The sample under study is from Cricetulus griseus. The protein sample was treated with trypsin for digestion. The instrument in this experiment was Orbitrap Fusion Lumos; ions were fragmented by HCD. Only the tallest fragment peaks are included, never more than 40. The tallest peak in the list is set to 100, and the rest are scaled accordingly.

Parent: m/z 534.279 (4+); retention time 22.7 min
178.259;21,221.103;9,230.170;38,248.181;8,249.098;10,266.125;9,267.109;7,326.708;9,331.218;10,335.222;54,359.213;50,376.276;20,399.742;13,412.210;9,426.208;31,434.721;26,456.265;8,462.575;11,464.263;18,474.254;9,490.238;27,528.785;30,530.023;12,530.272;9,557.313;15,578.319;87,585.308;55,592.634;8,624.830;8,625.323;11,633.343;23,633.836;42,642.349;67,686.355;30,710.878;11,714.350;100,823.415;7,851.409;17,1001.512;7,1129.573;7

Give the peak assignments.
b4	714.350
y7^2	578.319
y8^2	642.349
b3	585.308
y3^2	335.222
b1	359.213
y8-17^2	633.836
tag ion	230.170
b5^2	426.208
a4	686.355
y6^2	528.785
b6^2	490.238
y8-18^2	633.343
y1	376.276
y5^2	464.263
b5	851.409
a3	557.313
y4^2	399.742
precursor-17^4	530.023
y9^2	710.878
a1	331.218
int. EH-18	249.098
precursor-17^4 M+1	530.272
y9^3	474.254
y3-17^2	326.708
int. HQ	266.125
y12^3	592.634
b2	456.265
a5	823.415
int. EH	267.109

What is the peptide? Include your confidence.
[TMT6plex]-EPEEHQVEEEHRK[TMT6plex] (confidence 99%)